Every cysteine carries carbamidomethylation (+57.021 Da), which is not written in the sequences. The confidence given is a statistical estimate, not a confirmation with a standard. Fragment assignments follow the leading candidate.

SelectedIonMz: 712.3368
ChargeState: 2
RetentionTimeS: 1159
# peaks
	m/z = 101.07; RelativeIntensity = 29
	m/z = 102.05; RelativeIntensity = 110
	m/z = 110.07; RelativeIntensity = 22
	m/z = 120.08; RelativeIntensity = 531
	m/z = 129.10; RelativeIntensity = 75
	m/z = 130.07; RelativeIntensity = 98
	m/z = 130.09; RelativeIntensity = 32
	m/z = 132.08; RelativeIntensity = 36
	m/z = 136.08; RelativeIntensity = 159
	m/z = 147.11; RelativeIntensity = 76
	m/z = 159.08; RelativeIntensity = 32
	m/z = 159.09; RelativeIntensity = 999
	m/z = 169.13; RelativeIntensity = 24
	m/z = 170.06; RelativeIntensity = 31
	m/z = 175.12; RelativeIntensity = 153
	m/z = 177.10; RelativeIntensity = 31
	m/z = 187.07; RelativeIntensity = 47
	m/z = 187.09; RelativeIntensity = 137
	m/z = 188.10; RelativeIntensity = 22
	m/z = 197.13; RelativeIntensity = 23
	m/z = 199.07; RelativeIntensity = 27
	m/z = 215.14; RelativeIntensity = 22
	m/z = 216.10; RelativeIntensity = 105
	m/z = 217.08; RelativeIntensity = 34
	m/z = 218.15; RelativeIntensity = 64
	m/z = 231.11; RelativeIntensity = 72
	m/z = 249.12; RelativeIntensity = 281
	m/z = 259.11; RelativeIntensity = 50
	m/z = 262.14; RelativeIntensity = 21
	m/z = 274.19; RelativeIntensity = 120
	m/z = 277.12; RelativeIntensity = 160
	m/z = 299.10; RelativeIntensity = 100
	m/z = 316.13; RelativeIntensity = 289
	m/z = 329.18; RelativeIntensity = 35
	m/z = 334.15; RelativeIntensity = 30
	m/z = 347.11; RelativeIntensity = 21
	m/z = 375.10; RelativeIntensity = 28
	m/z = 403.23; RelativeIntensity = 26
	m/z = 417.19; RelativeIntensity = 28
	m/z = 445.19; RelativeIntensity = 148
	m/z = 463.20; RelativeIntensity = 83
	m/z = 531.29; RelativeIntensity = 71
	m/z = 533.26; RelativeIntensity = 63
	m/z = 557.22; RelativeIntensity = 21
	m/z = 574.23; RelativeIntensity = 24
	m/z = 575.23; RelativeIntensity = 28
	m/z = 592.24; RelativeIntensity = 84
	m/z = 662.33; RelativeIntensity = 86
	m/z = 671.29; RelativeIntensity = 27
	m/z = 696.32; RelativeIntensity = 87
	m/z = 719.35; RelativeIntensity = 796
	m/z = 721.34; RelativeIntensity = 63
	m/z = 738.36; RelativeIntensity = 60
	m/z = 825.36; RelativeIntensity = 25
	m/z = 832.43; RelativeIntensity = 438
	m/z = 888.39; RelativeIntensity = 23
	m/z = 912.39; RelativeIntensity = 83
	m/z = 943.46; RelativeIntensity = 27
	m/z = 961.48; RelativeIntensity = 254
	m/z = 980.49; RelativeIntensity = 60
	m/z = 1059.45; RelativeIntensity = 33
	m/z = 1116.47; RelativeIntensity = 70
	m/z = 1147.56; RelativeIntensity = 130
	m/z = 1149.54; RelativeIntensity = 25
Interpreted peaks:
ion	m/z
Imm-Q	101.07
a1	102.05
Imm-F	120.08
Imm-W	159.09
y1	175.12
a2	249.12
b2-H2O	259.11
y2	274.19
b2	277.12
internal-WE	316.13
internal-FW	334.15
y3	403.23
b3-H2O	445.19
b3	463.20
y4	531.29
b4-H2O	574.23
b4	592.24
y5	662.33
y6	719.35
y7	832.43
y8-H2O	943.46
y8	961.48
y9	1147.56
Peptide call: EFWEIGMQEVR
Probability correct: 99%
Modified residues: none
Theoretical neutral mass: 1422.6602 Da
Precursor error: -0.8 ppm
Explained intensity: 70%
Bond coverage: 9 of 10
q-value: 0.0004
Measured neutral mass: 1422.659 Da
Order not shown by the fragments: E1-F2

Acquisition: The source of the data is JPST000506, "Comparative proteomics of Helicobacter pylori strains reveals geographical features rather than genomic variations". Peptides were produced with trypsin as the protease.